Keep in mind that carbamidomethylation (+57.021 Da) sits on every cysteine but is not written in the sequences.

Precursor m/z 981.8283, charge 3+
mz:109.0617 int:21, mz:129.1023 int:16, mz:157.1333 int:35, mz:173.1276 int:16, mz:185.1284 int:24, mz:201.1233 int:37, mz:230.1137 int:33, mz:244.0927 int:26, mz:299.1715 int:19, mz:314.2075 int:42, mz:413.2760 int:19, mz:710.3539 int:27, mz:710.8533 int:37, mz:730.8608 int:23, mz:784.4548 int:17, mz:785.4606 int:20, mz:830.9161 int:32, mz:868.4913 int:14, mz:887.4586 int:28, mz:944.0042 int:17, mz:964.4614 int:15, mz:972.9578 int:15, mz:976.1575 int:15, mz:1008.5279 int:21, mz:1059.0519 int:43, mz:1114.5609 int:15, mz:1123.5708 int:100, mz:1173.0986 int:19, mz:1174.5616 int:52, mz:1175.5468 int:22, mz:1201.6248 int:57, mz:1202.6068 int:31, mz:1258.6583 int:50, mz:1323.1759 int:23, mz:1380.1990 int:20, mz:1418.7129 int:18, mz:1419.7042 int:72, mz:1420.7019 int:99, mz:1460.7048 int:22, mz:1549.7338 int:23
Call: ALNENGVETEIISIGTKPVQGCIACNR
Reliability: 99%
Formula: C122H207N37O43S2; Calculated monoisotopic mass: 2942.4590 Da; Explained intensity: 52%; Cleavages seen: 13 of 26; Species: Bacteroides intestinalis; Precursor neutral mass: 2942.463 Da
Peak annotations: {"157.1333": "a2", "185.1284": "b2", "244.0927": "internal NE", "299.1715": "b3", "730.8608": "y13(2+)", "830.9161": "y15(2+)", "887.4586": "y16(2+)", "944.0042": "y17(2+)", "976.1575": "parent-NH3(3+)", "1008.5279": "y18(2+)", "1059.0519": "y19(2+)", "1114.5609": "y20-H2O(2+)", "1123.5708": "y20(2+)", "1173.0986": "y21(2+)", "1174.5616": "y10", "1201.6248": "y22(2+)", "1258.6583": "y23(2+)", "1323.1759": "y24(2+)", "1380.1990": "y25(2+)", "1460.7048": "y13"}
Probably co-isolated: TVIVEPYENMPAAEVGLK, charge 2, m/z 980.50; its peaks: b2 201.1233, b3 314.2075, b4 413.2760, y8 784.4548, y13 1418.7129

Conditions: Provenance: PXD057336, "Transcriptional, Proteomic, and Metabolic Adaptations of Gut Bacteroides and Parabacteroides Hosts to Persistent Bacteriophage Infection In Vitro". Protease used: trypsin. Fragmentation: HCD; instrument: Orbitrap Exploris 480.